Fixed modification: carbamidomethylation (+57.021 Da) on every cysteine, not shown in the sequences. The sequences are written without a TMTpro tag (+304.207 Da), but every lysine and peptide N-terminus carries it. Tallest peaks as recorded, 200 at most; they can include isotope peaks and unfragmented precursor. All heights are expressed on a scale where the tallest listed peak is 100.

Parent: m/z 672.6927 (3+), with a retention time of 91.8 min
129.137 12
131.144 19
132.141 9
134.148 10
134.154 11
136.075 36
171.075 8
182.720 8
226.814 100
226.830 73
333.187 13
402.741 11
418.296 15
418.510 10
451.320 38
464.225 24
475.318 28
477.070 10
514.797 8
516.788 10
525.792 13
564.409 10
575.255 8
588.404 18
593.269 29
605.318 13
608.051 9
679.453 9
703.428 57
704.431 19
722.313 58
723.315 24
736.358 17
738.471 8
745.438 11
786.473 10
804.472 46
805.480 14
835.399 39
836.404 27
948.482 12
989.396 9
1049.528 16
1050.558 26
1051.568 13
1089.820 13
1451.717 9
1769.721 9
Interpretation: LGIDTYTLLEEMASR [high, 99%]
Molecular formula: C82[13C]7H147N19[15N]2O29S; Bonds covered: 12 of 14; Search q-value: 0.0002; Neutral mass: 2015.056 Da; Residues the ladder does not order: A13-R15
Peaks accounted for:
| m/z | ion |
|---|---|
| 722.313 | y6 |
| 703.428 | b4 |
| 804.472 | b5 |
| 835.399 | y7 |
| 136.075 | imm Y |
| 593.269 | y5 |
| 475.318 | b2 |
| 836.404 | y7 M+1 |
| 723.315 | y6 M+1 |
| 464.225 | y4 |
| 704.431 | b4 M+1 |
| 131.144 | reporter ion |
| 588.404 | b3 |
| 1049.528 | y9 |
| 418.296 | b1 |
| 805.480 | b5 M+1 |
| 333.187 | y3 |
| 129.137 | reporter ion |
| 948.482 | y8 |
| 134.154 | reporter ion |
| 134.148 | reporter ion |
| 786.473 | b5-H2O |
| 132.141 | reporter ion |
| 575.255 | y5-H2O |

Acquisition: Proteins were digested with trypsin. Note that the instrument was Orbitrap Fusion Lumos.